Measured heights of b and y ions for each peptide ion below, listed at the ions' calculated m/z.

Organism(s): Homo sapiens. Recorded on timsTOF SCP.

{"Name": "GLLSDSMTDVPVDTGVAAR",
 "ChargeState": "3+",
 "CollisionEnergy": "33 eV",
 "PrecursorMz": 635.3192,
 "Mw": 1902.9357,
 "mzs": [317.193, 371.229, 416.262, 443.243, 473.283, 492.777, 550.291, 573.288, 574.331, 689.358, 704.328, 788.426, 805.376, 885.479, 920.403, 984.547, 1019.471],
 "intensities": [37, 29, 24, 91, 31, 26, 49, 30, 43, 100, 49, 61, 13, 50, 24, 36, 37],
 "ion": ["y3", "b4", "y4", "y9²⁺", "y5", "y10²⁺", "y11²⁺", "b6", "y6", "y7", "b7", "y8", "b8", "y9", "b9", "y10", "b10"]}

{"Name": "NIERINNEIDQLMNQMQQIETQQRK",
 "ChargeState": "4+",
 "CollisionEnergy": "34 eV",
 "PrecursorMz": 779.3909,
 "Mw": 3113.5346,
 "mzs": [357.177, 626.362, 726.876, 766.386, 831.906, 1009.991],
 "intensities": [55, 62, 100, 51, 17, 100],
 "ion": ["b3", "b5", "b12²⁺", "y12²⁺", "y13²⁺", "y16²⁺"]}

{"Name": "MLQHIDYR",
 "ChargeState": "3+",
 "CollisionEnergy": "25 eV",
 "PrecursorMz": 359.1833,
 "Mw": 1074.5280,
 "mzs": [312.170, 338.182, 352.180, 453.209, 472.751, 566.293, 703.352],
 "intensities": [28, 100, 33, 48, 25, 70, 6],
 "ion": ["b5²⁺", "y2", "y5²⁺", "y3", "y7²⁺", "y4", "y5"]}

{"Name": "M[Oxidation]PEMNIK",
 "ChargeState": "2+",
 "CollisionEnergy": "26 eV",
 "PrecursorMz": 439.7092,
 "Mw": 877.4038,
 "mzs": [260.197, 374.138, 374.240, 505.179, 505.280, 619.221, 634.323, 731.376, 732.305],
 "intensities": [68, 98, 82, 75, 53, 61, 94, 100, 73],
 "ion": ["y2", "b3", "y3", "b4", "y4", "b5", "y5", "y6", "b6"]}

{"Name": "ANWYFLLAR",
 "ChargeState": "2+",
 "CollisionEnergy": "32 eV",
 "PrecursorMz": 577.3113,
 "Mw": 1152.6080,
 "mzs": [246.156, 359.240, 372.167, 472.324, 535.230, 619.393, 682.298, 782.456, 968.535, 979.504],
 "intensities": [17, 15, 35, 41, 23, 100, 16, 39, 11, 9],
 "ion": ["y2", "y3", "b3", "y4", "b4", "y5", "b5", "y6", "y7", "b8"]}